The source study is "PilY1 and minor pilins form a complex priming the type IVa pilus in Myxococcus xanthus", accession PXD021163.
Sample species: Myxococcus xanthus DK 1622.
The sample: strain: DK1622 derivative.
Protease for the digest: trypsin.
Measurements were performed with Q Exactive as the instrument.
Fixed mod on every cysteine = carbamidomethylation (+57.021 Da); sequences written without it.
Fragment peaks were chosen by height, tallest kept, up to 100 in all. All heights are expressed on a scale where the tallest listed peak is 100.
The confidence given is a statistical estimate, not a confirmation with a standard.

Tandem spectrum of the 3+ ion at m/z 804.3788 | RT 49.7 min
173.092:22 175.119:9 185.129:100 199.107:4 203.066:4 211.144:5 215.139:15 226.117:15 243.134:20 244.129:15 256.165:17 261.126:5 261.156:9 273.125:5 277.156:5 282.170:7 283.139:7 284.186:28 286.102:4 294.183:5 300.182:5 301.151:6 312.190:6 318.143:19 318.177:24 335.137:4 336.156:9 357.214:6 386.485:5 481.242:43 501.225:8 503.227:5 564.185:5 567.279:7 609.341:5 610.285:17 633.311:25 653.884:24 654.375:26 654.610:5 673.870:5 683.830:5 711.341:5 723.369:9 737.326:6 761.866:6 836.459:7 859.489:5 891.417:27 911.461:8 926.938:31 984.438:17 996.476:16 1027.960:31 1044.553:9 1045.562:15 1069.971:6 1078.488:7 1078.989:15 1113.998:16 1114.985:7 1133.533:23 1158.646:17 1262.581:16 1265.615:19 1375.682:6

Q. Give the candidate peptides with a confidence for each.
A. LAATSDAGSDFLEHCILEYGNK
Assignment confidence: 0.99

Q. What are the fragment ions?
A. 173.092: int AT | 185.129: b2 | 203.066: int SD | 215.139: int LE-CO | 243.134: int LE | 244.129: y2-NH3 | 256.165: b3 | 261.156: y2 | 301.151: y3-NH3 | 318.177: y3 | 335.137: int YGN | 357.214: b4 | 481.242: y4 | 567.279: y9²⁺ | 610.285: y5 | 723.369: y6 | 761.866: y12²⁺ | 836.459: y7 | 891.417: y15²⁺ | 926.938: y16²⁺ | 984.438: y17²⁺ | 996.476: y8 | 1027.960: y18²⁺ | 1069.971: y19-NH3²⁺ | 1078.488: y19²⁺ | 1078.989: y19²⁺ isotope | 1113.998: y20²⁺ | 1133.533: y9 | 1262.581: y10 | 1375.682: y11

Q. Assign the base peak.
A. Ion: b2. m/z: 185.129. Corresponds to the first 2 residues (LA), charge 1+.